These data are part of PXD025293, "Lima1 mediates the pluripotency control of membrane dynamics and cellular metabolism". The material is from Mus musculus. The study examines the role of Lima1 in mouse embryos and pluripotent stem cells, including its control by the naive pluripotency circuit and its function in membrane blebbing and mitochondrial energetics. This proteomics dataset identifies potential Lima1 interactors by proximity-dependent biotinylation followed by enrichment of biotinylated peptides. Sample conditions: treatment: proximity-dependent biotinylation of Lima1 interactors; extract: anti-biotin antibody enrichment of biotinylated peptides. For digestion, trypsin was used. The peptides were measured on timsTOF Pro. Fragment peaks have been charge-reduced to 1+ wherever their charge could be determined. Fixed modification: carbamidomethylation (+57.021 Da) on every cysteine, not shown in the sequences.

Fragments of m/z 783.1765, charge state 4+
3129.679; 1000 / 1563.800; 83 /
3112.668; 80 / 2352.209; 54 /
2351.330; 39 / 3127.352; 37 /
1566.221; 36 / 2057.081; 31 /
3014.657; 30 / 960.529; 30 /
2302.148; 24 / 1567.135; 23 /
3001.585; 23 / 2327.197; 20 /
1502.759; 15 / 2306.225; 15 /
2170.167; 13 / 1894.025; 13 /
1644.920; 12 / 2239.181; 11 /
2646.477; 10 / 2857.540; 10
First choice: DRPDLILHIYTSRLYFHWKRPFQK [90%]
Error: -1.8 ppm
Intensity explained: 71%
Bond coverage: 6 of 23
Protein's organism: Mus musculus
Precursor neutral mass: 3128.677 Da
Peak labels:
y14+: 1894.025
y15+: 2057.081
y16+: 2170.167
y20+: 2646.477
y23+: 3014.657
b8+: 960.529
b18+: 2327.197
precursor+: 3129.679